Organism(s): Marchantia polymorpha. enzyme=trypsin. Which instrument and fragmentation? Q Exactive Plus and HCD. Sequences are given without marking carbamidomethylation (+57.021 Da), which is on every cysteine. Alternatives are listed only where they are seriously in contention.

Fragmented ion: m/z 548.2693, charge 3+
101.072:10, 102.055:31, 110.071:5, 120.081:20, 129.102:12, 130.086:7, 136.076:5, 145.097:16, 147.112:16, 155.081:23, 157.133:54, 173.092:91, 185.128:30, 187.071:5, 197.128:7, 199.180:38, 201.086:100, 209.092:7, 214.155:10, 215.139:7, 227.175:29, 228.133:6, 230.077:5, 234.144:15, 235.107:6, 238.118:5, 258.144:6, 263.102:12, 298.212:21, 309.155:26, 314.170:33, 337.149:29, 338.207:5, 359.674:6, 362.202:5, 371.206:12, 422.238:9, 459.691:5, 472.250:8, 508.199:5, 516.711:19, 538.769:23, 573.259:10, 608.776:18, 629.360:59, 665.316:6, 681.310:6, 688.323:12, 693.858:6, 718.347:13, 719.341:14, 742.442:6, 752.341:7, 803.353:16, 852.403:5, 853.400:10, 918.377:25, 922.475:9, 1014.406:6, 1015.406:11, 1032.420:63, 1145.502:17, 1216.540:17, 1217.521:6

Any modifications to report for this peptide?
No.

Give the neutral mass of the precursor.
The neutral mass is 1641.786 Da, from (m/z − 1.00728) × 3.

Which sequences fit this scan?
AELLAINDDDTTHSK
Certainty: 99%
Other candidates: nothing close

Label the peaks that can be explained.
201.086 (b2); 173.092 (a2); 1032.420 (y9); 157.133 (internal-LA-CO); 199.180 (internal-LL-CO); 314.170 (b3); 102.055 (Imm-E); 185.128 (internal-LA); 227.175 (internal-LL); 918.377 (y8); 298.212 (internal-LLA); 516.711 (y9^2); 608.776 (y11^2); 1216.540 (y11); 1145.502 (y10); 147.112 (y1); 803.353 (y7); 234.144 (y2); 371.206 (y3); 129.102 (y1-H2O); 688.323 (y6); 573.259 (y10^2); 472.250 (y4); 130.086 (y1-NH3); 1014.406 (y9-H2O); 665.316 (y12^2); 228.133 (internal-IN); 508.199 (y9-NH3^2); 230.077 (internal-ND); 110.071 (Imm-H); 459.691 (y8^2)